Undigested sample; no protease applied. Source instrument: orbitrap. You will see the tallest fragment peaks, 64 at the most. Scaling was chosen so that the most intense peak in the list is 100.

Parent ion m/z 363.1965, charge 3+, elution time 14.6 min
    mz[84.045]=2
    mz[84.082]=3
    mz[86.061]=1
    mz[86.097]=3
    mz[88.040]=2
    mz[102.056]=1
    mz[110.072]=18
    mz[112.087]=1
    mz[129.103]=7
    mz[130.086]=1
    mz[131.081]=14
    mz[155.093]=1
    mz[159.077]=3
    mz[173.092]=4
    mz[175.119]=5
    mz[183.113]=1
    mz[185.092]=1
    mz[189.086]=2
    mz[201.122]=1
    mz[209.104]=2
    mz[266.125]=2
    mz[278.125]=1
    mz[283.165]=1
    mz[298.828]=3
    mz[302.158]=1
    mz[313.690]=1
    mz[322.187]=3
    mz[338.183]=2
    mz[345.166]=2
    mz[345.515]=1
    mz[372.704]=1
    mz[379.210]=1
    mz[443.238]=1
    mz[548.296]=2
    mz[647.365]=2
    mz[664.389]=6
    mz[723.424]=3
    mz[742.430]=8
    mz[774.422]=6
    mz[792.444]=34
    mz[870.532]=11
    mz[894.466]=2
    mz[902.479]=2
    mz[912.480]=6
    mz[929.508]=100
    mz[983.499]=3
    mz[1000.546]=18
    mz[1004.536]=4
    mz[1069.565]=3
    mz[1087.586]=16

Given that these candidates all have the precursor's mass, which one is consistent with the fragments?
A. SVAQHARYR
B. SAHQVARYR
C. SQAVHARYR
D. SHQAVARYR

B, which is SAHQVARYR. The b and y ions that match come to 4 for A, 8 for B, 4 for C and 5 for D.

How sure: near certain
Peaks accounted for: 84.05 Q-NH3 immonium, 110.07 H immonium, 112.09 R-NH3 immonium, 131.08 a2+, 159.08 b2+, 175.12 y1+, 209.10 int. AH, 266.13 int. HQ, 278.13 b3-H2O+, 283.17 y4++, 338.18 y2+, 548.30 y4-NH3+, 647.37 y5-NH3+, 664.39 y5+, 792.44 y6+, 912.48 y7-NH3+, 929.51 y7+, 1000.55 y8+